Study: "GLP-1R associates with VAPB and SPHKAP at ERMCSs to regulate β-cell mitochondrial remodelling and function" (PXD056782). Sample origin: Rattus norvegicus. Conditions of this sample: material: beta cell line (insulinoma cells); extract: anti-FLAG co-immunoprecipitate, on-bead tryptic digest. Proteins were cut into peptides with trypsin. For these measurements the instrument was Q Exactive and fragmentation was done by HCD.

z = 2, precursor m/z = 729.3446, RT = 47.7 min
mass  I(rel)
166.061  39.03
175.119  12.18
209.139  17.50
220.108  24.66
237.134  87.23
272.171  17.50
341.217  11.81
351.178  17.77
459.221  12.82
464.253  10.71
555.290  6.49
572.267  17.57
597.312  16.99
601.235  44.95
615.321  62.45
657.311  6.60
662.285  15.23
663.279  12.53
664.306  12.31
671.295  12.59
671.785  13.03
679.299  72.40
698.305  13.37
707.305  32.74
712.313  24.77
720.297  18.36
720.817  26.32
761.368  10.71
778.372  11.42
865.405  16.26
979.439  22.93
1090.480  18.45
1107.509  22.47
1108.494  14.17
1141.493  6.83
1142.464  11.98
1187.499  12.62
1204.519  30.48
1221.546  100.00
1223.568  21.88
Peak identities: 1221.546: y12 | 237.134: b2 | 679.299: y7 | 1204.519: y12-NH3 | 720.817: p-NH3^2 | 979.439: y10 | 1107.509: y11 | 1090.480: y11-NH3 | 351.178: b3 | 209.139: a2 | 865.405: y9 | 662.285: y7-NH3 | 671.295: y13-NH3^2 | 663.279: b6-NH3 | 778.372: y8 | 761.368: b7-H2O | 1141.493: b11
Proposed sequence: VHNQNSVPGEGLGQ with a sodium ion in place of a proton (+21.982 Da); the site is not settled
Match confidence: very likely, 90%
Alternatives: none found